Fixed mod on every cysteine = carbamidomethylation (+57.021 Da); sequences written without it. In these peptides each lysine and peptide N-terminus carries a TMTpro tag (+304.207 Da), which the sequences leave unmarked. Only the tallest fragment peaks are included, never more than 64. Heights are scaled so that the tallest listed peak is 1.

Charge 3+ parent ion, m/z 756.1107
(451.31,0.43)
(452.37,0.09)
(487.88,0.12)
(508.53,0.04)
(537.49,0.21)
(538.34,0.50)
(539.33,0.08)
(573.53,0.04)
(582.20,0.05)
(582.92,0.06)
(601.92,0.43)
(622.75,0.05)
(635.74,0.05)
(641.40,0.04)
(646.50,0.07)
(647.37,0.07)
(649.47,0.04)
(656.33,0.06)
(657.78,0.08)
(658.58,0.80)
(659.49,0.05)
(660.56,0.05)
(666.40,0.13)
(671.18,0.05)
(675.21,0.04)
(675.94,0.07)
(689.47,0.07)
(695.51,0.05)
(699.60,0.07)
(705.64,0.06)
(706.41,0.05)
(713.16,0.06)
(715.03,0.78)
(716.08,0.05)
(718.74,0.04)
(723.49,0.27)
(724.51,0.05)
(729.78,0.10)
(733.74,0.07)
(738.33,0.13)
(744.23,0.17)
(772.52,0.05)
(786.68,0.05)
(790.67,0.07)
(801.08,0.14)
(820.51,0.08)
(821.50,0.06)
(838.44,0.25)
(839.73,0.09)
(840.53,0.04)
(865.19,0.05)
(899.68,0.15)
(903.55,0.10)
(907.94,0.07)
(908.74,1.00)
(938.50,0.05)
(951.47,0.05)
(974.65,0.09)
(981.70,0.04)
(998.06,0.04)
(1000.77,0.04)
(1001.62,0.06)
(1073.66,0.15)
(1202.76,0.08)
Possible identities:
1. ISDLGLAVELLDGQSK: 99%
Error: +1.1 ppm; Cleavages seen: 10 of 15; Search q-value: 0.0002; From protein: Rhodopsin kinase GRK1 (GRK1, Q15835); Location: 333-348; Protein's organism: Homo sapiens; Order taken from the database: I1-L6
What each peak is: 451.31 y(1), 538.34 y(2), 666.40 y(3), 723.49 y(4), 838.44 y(5), 951.47 y(6), 903.55 b(6), 974.65 b(7), 487.88 b(7) 2+, 1073.66 b(8), 537.49 b(8) 2+, 1202.76 b(9), 601.92 b(9) 2+, 658.58 b(10) 2+, 715.03 b(11) 2+, 801.08 b(13) 2+, 908.74 b(15) 2+, 820.51 y(5)-H2O, 899.68 b(15)-H2O 2+, 452.37 y(1) isotope, 539.33 y(2) isotope, 724.51 y(4) isotope

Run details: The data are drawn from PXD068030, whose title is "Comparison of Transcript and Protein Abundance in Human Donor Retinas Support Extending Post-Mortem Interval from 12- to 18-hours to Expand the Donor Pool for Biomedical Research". The sample analysed here came from Homo sapiens. Sample details: material: retina (macular punch inferior to fovea); mixed in multiplex: post-mortem interval 12 h and 18 h, 7 donors; fraction: high pH fraction 29% acetonitrile. Peptides were generated by digestion with trypsin. Recorded with CID fragmentation (instrument: Orbitrap Eclipse). Fragment tolerance: 0.5 m/z.